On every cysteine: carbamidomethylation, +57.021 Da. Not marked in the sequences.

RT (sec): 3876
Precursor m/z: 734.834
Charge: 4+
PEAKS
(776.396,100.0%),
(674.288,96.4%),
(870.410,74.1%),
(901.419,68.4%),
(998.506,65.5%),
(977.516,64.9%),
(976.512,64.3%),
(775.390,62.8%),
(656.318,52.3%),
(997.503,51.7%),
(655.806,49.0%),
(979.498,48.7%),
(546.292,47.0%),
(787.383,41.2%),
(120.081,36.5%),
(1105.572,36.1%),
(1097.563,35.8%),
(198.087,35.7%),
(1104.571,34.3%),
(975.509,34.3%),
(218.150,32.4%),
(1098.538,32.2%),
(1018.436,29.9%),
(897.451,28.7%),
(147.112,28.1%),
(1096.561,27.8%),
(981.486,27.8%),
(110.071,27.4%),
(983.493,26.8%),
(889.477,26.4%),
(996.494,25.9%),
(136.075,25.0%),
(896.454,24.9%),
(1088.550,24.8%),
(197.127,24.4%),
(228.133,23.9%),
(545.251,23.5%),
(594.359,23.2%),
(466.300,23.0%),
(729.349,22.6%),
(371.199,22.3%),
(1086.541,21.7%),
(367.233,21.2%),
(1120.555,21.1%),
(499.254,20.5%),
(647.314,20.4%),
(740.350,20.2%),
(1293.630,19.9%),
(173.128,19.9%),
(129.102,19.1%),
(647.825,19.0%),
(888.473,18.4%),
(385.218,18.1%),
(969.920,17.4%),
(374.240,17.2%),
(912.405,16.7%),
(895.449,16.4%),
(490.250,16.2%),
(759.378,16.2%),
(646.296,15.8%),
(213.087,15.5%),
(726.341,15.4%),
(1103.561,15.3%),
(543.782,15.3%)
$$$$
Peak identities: immonium H = 110.071, immonium F = 120.081, immonium Y = 136.075, b3 = 385.218, b4 = 545.251, a5 = 646.296, b5 = 674.288, a6 = 759.378, b6 = 787.383, y7 = 870.410, b7 = 901.419, y15++ = 912.405, y16++ = 969.920, y8 = 983.493, y17++ = 1018.436, y9 = 1120.555
Sequences that fit:
  REVCELNPDCDELADHIGFQEAYR (90%)
PTMs: only the fixed ones
Formula: C123H186N36O44S2
Calculated mass: 2935.2865 Da
Share of listed intensity explained: 27%
Backbone bonds with an ion: 10 of 23
From protein: Osteocalcin (BGLAP, P02818)
Residues: 71-94
Measured neutral mass: 2935.307 Da
Further peaks fit a co-eluting peptide: VPVAVQGEDTVQSLTQGDGVAK (3+, m/z 733.38): y1 = 147.112, b2 = 197.127, y2 = 218.150, b4 = 367.233, y4 = 374.240, b5 = 466.300, y6 = 546.292, b6 = 594.359, y8 = 775.390, y9 = 888.473, b9 = 895.449, y10 = 975.509, b10 = 996.494

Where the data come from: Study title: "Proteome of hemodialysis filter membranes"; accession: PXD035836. Sample: Homo sapiens. The sample: material: hemodialysis membrane eluate; clinical group: end stage renal disease; treatment: hemodialysis; extract: chaotropic buffer elution; time: day 9; method: Orbitrap Exploris 480 with FAIMS. The enzyme used for digestion was trypsin. Peptides were fragmented with HCD.